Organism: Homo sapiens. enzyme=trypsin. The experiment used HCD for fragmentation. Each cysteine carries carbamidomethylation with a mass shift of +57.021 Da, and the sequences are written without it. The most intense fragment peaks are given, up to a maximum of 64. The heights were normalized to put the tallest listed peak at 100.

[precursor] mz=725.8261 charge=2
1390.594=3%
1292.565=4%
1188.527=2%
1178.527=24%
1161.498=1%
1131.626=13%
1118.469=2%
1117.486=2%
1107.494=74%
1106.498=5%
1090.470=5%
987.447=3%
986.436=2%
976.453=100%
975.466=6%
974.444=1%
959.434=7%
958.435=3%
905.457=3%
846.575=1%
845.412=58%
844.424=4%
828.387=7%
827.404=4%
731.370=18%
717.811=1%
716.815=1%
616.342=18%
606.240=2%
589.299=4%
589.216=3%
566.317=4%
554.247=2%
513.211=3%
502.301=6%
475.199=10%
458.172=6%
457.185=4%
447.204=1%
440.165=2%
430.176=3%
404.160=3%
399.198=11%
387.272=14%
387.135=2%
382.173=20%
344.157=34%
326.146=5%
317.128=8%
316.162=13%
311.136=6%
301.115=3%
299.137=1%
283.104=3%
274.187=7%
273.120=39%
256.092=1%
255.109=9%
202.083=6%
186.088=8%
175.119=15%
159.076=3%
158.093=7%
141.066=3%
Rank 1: ASNAMMNN(deam)NDLVR
P(correct): 95%
Close rivals: none
PTMs: deamidation on N8
Chemical formula: C56H95N19O22S2
Monoisotopic mass: 1449.6340 Da
Matched intensity: 83%
Bond coverage: 11 of 12
Protein match: Tropomodulin-1 (TMOD1, P28289)
Residues: 328-340
Neutral mass: 1449.638 Da
Order taken from the database: A1-S2
Explained peaks: 175.119: y1; 274.187: y2; 387.272: y3; 502.301: y4; 616.342: y5; 731.370: y6; 845.412: y7; 976.453: y8; 1107.494: y9; 554.247: y9++; 1178.527: y10; 1292.565: y11; 159.076: b2; 273.120: b3; 344.157: b4; 475.199: b5; 606.240: b6; 158.093: y1-NH3; 827.404: y7-H2O; 828.387: y7-NH3; 958.435: y8-H2O; 959.434: y8-NH3; 1090.470: y9-NH3; 1161.498: y10-NH3; 141.066: b2-H2O; 255.109: b3-H2O; 256.092: b3-NH3; 326.146: b4-H2O; 457.185: b5-H2O; 458.172: b5-NH3; 589.216: b6-NH3; 316.162: a4; 447.204: a5; 716.815: precursor-H2O++; 186.088: int(NA); 202.083: int(SN); 317.128: int(NAM); 404.160: int(SNAM)